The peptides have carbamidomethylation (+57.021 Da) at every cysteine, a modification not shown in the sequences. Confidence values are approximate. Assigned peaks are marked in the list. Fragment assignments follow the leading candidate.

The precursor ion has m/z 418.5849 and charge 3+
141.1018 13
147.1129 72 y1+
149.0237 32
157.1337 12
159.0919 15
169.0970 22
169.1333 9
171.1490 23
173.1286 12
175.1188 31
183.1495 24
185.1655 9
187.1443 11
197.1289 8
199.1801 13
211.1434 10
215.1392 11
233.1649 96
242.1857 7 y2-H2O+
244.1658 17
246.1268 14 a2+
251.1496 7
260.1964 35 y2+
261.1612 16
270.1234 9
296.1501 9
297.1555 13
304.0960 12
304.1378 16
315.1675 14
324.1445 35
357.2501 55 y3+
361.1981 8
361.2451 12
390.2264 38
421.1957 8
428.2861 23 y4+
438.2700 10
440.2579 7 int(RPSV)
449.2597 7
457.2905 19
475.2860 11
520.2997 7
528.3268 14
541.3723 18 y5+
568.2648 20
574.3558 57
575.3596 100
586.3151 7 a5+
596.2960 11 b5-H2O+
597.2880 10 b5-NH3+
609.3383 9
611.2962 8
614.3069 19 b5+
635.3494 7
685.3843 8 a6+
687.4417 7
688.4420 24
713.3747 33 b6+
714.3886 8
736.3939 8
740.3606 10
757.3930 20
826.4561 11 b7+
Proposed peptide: CIRPSVLAPLK
Confidence: 99%
Modified residues: only the fixed ones | Calculated monoisotopic mass: 1252.7326 Da | Backbone bonds with an ion: 6 of 10 | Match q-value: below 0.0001 | Precursor neutral mass: 1252.733 Da

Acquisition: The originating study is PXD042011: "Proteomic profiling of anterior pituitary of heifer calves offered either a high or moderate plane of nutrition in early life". The sample originates from Bos taurus. Frozen pituitary tissue was bead-homogenised and the protein extracted, then digested with the PreOmics iST kit. Label-free LC-MS/MS used an M-Class UPLC coupled to a Q Exactive HF-X in random order. Proteins were quantified with MaxQuant. Experimental condition: material: anterior pituitary; time: 21 weeks of age. The proteins were cleaved with trypsin. How were the ions fragmented? By HCD.